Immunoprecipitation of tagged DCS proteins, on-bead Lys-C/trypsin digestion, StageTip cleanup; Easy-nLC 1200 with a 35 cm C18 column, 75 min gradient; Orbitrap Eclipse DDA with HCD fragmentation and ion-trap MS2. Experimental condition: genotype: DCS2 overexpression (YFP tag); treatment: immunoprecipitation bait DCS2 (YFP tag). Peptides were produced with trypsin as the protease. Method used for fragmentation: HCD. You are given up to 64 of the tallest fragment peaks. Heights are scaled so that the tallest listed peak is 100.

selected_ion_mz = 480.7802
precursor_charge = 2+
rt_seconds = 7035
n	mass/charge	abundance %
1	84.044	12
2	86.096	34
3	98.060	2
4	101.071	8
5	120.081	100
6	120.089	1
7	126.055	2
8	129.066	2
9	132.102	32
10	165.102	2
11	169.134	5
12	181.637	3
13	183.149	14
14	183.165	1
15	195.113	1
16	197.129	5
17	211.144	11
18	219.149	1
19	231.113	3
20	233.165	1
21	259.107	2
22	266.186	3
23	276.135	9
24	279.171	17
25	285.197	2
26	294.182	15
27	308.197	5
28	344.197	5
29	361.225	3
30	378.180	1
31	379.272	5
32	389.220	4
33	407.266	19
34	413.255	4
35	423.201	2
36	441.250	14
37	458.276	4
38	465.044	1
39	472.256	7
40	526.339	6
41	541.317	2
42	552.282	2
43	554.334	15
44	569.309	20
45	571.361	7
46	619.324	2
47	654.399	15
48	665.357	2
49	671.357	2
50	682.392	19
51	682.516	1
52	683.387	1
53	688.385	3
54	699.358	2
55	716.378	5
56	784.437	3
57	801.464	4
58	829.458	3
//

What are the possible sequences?
LPPVFQFL
Confidence: 98%

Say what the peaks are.
132.102	y(1)
279.171	y(2)
211.144	b(2)
308.197	b(3)
407.266	b(4)
554.334	b(5)
682.392	b(6)
829.458	b(7)
389.220	y(3)-H2O
183.149	a(2)
379.272	a(4)
526.339	a(5)
654.399	a(6)
801.464	a(7)
169.134	int PV-CO
195.113	int PP
197.129	int PV
276.135	int FQ
294.182	int PPV
344.197	int PVF
423.201	int FQF
441.250	int PPVF
472.256	int PVFQ
569.309	int PPVFQ
619.324	int PVFQF
716.378	int PPVFQF
84.044	immonium Q-NH3
86.096	immonium L/I
101.071	immonium Q
120.081	immonium F

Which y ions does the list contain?
y1 and y2.

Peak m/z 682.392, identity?
m/z 682.392 is b(6): the first 6 residues (LPPVFQ), charge 1+.